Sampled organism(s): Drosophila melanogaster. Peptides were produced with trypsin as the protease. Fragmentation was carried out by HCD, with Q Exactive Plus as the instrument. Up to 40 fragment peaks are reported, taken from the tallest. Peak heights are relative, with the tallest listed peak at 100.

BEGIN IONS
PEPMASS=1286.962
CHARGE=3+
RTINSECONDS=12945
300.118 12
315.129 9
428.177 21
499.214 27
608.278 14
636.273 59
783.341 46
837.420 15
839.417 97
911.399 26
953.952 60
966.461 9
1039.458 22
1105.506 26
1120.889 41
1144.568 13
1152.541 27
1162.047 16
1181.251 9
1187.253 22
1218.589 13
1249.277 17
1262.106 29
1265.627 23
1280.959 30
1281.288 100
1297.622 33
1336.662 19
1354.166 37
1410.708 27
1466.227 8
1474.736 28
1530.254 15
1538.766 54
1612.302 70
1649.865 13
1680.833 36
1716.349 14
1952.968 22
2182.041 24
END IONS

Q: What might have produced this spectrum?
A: [Acetyl]-AADQAHFQQLLASLLSTDNDVRQQAEEAYNNLSR (99%)

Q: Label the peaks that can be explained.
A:
837.420 y7
966.461 y8
839.417 y14 2+
953.952 y16 2+
1105.506 y19 2+
1162.047 y20 2+
1218.589 y21 2+
1262.106 y22 2+
1297.622 y23 2+
1354.166 y24 2+
1410.708 y25 2+
1474.736 y26 2+
1538.766 y27 2+
1612.302 y28 2+
1680.833 y29 2+
1716.349 y30 2+
1187.253 y31 3+
1249.277 y33 3+
300.118 b3
428.177 b4
499.214 b5
636.273 b6
783.341 b7
911.399 b8
1039.458 b9
1152.541 b10
1265.627 b11
1336.662 b12
1649.865 b15
1952.968 b18
2182.041 b20
1466.227 y26-NH3 2+
1530.254 y27-NH3 2+
608.278 a6
1280.959 precursor-H2O 3+
1281.288 precursor-NH3 3+
315.129 int(ADQ)